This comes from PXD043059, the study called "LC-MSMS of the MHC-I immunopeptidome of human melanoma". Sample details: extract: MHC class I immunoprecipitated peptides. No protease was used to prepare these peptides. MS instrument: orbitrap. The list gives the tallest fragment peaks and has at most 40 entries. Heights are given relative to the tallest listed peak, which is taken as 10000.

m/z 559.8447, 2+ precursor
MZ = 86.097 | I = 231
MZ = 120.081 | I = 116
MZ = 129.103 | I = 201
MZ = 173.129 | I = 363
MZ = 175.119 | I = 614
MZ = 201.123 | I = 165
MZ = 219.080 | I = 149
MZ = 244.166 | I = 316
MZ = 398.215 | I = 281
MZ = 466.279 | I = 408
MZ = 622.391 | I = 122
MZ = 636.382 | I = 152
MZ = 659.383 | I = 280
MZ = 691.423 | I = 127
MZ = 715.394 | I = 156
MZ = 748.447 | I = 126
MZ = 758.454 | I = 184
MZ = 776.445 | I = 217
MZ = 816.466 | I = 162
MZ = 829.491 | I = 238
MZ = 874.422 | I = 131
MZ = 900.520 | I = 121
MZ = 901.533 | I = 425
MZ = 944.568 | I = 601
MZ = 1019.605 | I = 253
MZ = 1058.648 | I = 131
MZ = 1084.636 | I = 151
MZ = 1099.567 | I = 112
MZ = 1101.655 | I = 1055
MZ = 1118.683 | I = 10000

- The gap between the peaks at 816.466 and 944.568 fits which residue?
  The gap amounts to 128.102; the matching residue is lysine (K) at residue mass 128.095.

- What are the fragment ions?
  175.12 is y1 +R | 691.42 is y5 | 201.12 is b2 +SI | 816.47 is b7 | 944.57 is b8 +K | 901.53 is y7-17 | 173.13 is a2 | 244.17 is a3 | 1118.68 is prec | 86.10 is imm(L/I) | 120.08 is imm(F)

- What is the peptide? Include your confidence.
  SIARLFQKR
Match probability: 99%

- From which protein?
  Dolichyl pyrophosphate Glc1Man9GlcNAc2 alpha-1,3-glucosyltransferase (ALG8, Q9BVK2), residues 176 to 184.

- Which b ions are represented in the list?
  b2, b7 and b8.